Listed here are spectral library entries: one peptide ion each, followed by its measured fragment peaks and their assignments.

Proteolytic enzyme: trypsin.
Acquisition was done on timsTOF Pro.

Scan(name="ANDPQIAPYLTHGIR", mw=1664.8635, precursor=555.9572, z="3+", msms=[(233.125, 112, "y4-17^2"), (282.104, 108), (283.097, 102, "b3-18"), (284.085, 137, "b3-17"), (301.109, 221, "b3"), (331.157, 94), (332.636, 100), (339.199, 102, "internal PQI"), (341.139, 156, "internal DPQ"), (348.526, 109), (357.212, 132), (392.229, 107), (398.168, 196), (401.642, 93), (402.691, 92), (410.234, 308, "internal PQIA"), (410.252, 153), (420.188, 128), (426.230, 131), (426.266, 94), (427.641, 105), (430.241, 102, "y7^2"), (454.206, 96), (455.921, 96, "y12^3"), (464.208, 102), (465.773, 101), (478.057, 123), (478.762, 144, "y8^2"), (482.275, 457, "y4"), (487.080, 167), (491.226, 108), (491.258, 111), (493.229, 112), (496.771, 134), (497.713, 102), (508.249, 104), (514.786, 201), (515.275, 128), (535.253, 102), (548.218, 138), (548.229, 119), (583.324, 530, "y5"), (612.303, 100, "internal PYLTH"), (621.299, 98), (624.197, 118), (626.331, 93, "y11-17^2"), (651.246, 118), (653.316, 131), (670.331, 130), (670.359, 124), (671.273, 112), (696.405, 712, "y6"), (713.200, 145), (727.383, 125), (743.177, 95), (749.317, 102), (851.274, 94), (859.465, 717, "y7"), (870.415, 140), (941.426, 91), (956.519, 999, "y8"), (1027.555, 470, "y9"), (1122.622, 101, "y10-18"), (1140.638, 258, "y10")])
How sure: secure

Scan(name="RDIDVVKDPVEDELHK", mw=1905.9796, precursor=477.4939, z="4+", msms=[(233.132, 47), (245.074, 44, "internal ED"), (266.160, 106, "y2-18"), (272.133, 51, "b2"), (277.119, 38), (284.168, 74, "y2"), (289.138, 38), (353.082, 38), (357.222, 91, "a3"), (358.220, 50), (362.212, 51), (370.168, 39), (380.188, 60, "internal ELH"), (385.221, 57, "b3"), (390.673, 42), (412.274, 50), (413.196, 63), (413.744, 68, "b7^2"), (422.753, 45), (424.243, 48), (424.651, 59), (428.261, 45), (440.244, 51, "internal VKDP"), (443.209, 47, "internal DIDV"), (448.248, 45), (462.245, 216, "b8-18^2"), (462.767, 53), (463.239, 48), (471.249, 207, "b8^2"), (483.216, 98, "b4-17"), (484.246, 64), (495.215, 38, "internal DELH"), (498.778, 48), (500.241, 999, "b4"), (508.145, 49), (512.270, 40), (519.774, 256, "b9^2"), (526.292, 61, "y4"), (554.287, 50), (556.310, 48), (569.806, 52), (596.273, 43), (599.306, 563, "b5"), (607.251, 52), (616.296, 39), (624.255, 116), (641.317, 292, "y5"), (645.158, 43), (653.353, 62), (664.305, 39), (670.377, 376, "a6"), (698.372, 545, "b6"), (715.401, 289), (734.344, 41), (752.354, 154, "y6-18"), (770.359, 283, "y6"), (772.359, 39), (807.473, 45), (821.381, 62), (826.471, 153, "b7"), (924.475, 45, "b8-17"), (941.498, 93, "b8"), (966.474, 41, "y8"), (967.479, 45, "y8+i")])
How sure: secure

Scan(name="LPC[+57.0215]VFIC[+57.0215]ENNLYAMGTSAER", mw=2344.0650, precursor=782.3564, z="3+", msms=[(260.099, 44), (304.160, 45, "y2"), (323.090, 37), (357.152, 73, "internal PC[+57.0215]V"), (375.194, 51, "y3"), (445.195, 36, "y4-17"), (463.227, 99), (464.223, 60), (470.239, 79, "b4"), (472.210, 47), (489.244, 42), (490.166, 43), (491.169, 67), (501.137, 75), (518.163, 97, "internal C[+57.0215]ENN"), (553.257, 37), (563.272, 157, "y5"), (567.257, 65), (586.223, 81), (589.297, 53), (589.309, 38, "a5"), (593.254, 56), (598.257, 46), (614.216, 67), (616.265, 91), (616.777, 77), (617.306, 102, "b5"), (618.309, 117), (619.298, 56), (620.293, 924, "y6"), (622.291, 74), (624.273, 283), (680.820, 272), (702.395, 55, "a6"), (705.300, 36), (718.332, 42), (730.388, 350, "b6"), (740.835, 43), (749.292, 86), (751.330, 791, "y7"), (753.349, 44), (760.808, 66), (773.330, 38), (777.008, 40), (789.346, 46), (799.405, 65), (804.355, 40, "y8-18"), (806.360, 37), (822.370, 999, "y8"), (826.374, 52), (861.506, 51), (863.417, 37), (890.327, 40), (890.414, 140, "b7"), (908.390, 40), (985.432, 692, "y9"), (987.537, 42), (996.424, 43), (1019.448, 91, "b8"), (1098.507, 114, "y10"), (1134.503, 119), (1247.545, 147, "b10"), (1249.548, 134), (1360.622, 54, "b11")])
How sure: secure